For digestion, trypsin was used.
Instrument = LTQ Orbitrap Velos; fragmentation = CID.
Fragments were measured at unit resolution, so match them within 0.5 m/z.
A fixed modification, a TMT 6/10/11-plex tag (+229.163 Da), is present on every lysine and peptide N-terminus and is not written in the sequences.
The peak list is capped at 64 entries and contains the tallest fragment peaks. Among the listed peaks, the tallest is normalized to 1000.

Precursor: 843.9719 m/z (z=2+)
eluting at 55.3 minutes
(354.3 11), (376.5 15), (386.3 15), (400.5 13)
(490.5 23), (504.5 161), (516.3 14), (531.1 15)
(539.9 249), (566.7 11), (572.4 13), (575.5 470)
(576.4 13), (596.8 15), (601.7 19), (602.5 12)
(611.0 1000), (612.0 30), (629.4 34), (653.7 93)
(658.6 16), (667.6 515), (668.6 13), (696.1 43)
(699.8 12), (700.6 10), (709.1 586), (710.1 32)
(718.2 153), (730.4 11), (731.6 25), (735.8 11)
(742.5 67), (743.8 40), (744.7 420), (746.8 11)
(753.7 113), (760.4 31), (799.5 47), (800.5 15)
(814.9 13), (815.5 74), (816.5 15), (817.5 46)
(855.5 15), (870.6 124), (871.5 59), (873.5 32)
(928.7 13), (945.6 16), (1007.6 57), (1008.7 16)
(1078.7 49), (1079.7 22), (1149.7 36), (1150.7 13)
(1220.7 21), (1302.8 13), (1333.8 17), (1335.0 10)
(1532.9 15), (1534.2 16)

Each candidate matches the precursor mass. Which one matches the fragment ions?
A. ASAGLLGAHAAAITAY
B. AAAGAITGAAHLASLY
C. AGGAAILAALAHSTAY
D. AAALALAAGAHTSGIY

Option A, ASAGLLGAHAAAITAY. The b and y ion matches total 20 for A, 4 for B, 6 for C and 6 for D.

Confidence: confident, 99%
Peak annotations:
- y8, 817.5
- b5, 629.4
- b6, 742.5
- b7, 799.5
- b8, 870.6
- b9, 1007.6
- b9++, 504.5
- b10, 1078.7
- b10++, 539.9
- b11, 1149.7
- b11++, 575.5
- b12, 1220.7
- b12++, 611.0
- b13, 1333.8
- b13++, 667.6
- b14++, 718.2
- b15++, 753.7
- b14-H2O++, 709.1
- b15-H2O++, 744.7
- b7 isotope, 800.5
- b8 isotope, 871.5
- b9 isotope, 1008.7
- b10 isotope, 1079.7
- b11 isotope, 1150.7
- b13 isotope, 1335.0